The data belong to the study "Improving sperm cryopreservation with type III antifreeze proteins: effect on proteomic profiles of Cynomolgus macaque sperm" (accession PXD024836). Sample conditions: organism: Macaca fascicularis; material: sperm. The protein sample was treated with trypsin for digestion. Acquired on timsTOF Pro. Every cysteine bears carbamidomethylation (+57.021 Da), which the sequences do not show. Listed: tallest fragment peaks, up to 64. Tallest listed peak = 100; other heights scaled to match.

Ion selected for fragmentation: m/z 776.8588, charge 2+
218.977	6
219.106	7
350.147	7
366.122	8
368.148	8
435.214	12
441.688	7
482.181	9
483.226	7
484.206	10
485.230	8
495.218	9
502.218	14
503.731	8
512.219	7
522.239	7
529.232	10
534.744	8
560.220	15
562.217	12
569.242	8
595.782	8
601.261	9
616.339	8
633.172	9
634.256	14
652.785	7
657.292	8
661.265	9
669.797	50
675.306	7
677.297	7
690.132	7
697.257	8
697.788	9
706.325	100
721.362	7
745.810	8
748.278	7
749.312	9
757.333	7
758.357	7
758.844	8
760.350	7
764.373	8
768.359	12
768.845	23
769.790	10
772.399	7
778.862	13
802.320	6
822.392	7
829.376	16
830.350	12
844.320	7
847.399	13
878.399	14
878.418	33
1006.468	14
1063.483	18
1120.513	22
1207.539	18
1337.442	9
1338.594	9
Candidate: TLMSGGQTAPSSSSNK
Confidence: high
Other candidates: none in contention
PTMs: none; Calculated mass: 1551.7199 Da; Matched intensity: 51%; Cleavages seen: 9 of 15; Precursor neutral mass: 1551.703 Da
Annotated peaks: 435.21 -> y4+ | 522.24 -> y5+ | 706.33 -> y7+ | 878.42 -> y9+ | 1006.47 -> y10+ | 503.73 -> y10++ | 1063.48 -> y11+ | 1120.51 -> y12+ | 1207.54 -> y13+ | 1338.59 -> y14+ | 669.80 -> y14++ | 675.31 -> b7+ | 847.40 -> b9+ | 760.35 -> y8-NH3+ | 495.22 -> y10-NH3++ | 529.23 -> b6-H2O+ | 657.29 -> b7-H2O+ | 758.36 -> b8-H2O+ | 829.38 -> b9-H2O+ | 830.35 -> b9-NH3+ | 768.36 -> p-NH3++